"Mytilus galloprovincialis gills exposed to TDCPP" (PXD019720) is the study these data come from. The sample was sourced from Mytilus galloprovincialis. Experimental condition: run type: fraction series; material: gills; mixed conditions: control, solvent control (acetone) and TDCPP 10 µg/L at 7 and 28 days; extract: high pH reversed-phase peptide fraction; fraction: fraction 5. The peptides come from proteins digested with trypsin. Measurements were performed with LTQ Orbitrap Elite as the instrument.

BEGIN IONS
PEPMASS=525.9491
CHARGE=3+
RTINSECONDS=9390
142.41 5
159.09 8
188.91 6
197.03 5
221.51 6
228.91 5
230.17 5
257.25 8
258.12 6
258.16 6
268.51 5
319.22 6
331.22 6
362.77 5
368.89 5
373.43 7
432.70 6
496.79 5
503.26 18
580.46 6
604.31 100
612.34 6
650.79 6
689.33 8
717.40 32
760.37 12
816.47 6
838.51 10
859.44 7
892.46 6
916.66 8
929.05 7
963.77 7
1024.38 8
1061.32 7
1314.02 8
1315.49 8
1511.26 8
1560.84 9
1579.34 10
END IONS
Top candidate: [TMT6plex]-TASDIVAWVNDR
Confidence: secure, 99%
Modified residues: a TMT 6/10/11-plex tag on the N-terminus | Theoretical neutral mass: 1574.8256 Da | Mass error: -0.1 ppm | Matched intensity: 51% | Bond coverage: 6 of 11 | From protein: protein disulfide-isomerase (MGAL_10B043772, A0A8B6FXU3) | Taxon: Mytilus galloprovincialis | Neutral mass: 1574.825 Da
Ion assignments: {"Imm-W": 159.09, "cleaved tag": 230.17, "internal-AW": 258.12, "b1+": 331.22, "y4+": 503.26, "b4+": 604.31, "y5+": 689.33, "b5+": 717.40, "y6+": 760.37, "b6+": 816.47, "y7+": 859.44}